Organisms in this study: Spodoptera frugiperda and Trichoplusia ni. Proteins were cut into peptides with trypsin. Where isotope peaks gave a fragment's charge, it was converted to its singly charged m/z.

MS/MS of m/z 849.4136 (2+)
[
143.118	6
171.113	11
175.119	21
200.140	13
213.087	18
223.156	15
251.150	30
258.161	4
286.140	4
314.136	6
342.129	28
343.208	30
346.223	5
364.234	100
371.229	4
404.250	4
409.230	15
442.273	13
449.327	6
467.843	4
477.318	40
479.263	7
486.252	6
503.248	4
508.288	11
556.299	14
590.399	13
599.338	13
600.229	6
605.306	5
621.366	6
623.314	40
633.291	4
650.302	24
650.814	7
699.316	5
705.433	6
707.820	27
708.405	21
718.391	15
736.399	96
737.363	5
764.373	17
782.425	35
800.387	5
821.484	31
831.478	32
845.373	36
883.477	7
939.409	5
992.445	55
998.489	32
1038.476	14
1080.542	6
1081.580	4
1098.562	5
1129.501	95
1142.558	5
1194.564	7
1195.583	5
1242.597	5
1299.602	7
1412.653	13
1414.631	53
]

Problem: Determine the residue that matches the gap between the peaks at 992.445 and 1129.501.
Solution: Between the peaks lies a gap of 137.056, matching histidine (H), for which the residue mass is 137.059.

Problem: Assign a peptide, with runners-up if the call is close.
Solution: VALN[Deamidated]GIHFC[Carbamidomethyl]EFPHR
Reliability: 0.99

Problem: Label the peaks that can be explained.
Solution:
143.118: a2
171.113: b2
175.119: y1
286.140: internal LN[Deamidated]G
409.230: y3
556.299: y4
650.302: y10^2
699.316: y11-17^2
707.820: y11^2
845.373: y6
992.445: y7
1129.501: y8
1242.597: y9
1299.602: y10
1414.631: y11